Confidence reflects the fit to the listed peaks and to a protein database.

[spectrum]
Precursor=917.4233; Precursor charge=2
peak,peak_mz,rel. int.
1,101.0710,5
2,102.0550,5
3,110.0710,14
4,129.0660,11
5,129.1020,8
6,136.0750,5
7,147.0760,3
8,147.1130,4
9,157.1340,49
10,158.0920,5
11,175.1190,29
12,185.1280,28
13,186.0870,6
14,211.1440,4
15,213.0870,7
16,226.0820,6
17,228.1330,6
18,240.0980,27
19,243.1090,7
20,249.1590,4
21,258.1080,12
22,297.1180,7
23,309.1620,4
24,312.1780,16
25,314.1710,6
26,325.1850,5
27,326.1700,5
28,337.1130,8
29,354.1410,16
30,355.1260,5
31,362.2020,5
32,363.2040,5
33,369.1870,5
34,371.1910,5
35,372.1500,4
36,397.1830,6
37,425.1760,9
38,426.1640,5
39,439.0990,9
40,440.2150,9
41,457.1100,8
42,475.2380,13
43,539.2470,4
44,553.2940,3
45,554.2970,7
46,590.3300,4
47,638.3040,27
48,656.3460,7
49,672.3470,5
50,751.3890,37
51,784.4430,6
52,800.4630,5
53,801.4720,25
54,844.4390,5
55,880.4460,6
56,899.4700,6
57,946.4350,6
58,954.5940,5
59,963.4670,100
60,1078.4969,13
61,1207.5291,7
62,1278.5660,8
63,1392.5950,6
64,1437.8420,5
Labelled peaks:
175.1190	y(1)
312.1780	y(2)
475.2380	y(3)
638.3040	y(4)
751.3890	y(5)
963.4670	y(7)
1078.4969	y(8)
1207.5291	y(9)
1278.5660	y(10)
185.1280	b(2)
314.1710	b(3)
158.0920	y(1)-17
946.4350	y(7)-17
539.2470	b(5)-17
157.1340	a(2)
186.0870	internal NA
213.0870	internal DP
240.0980	internal EQ-18
243.1090	internal QN
258.1080	internal EQ
326.1700	internal PDI
354.1410	internal EQN-18
371.1910	internal IEQ
372.1500	internal EQN
440.2150	internal IYY
101.0710	immonium Q
102.0550	immonium E
110.0710	immonium H
136.0750	immonium Y
Best hit: AIEQNAEDPDIYYHR, probability 99%
Chemical formula: C80H116N22O28 | Matched intensity: 68% | Bonds covered: 11 of 14 | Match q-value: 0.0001 | Protein match: Mitochondrial import receptor subunit tom70 (tom70, P23231) | Location: 400-414 | Protein's organism: Neurospora crassa | Observed mass: 1832.832 Da | Order not shown by the fragments: A1-I2, Q4-N5, P9-D10

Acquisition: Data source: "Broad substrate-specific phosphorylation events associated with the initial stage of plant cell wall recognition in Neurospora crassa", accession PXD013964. The sample was obtained from Neurospora crassa. Recorded for this sample: strain: FGSC 2489; genotype: wild type; medium: Vogel's salts, pre-grown on 2% sucrose; treatment: glucomannodextrins; dose: 2 mM; time: 2 minute. Protease used: trypsin. Recorded on Q Exactive.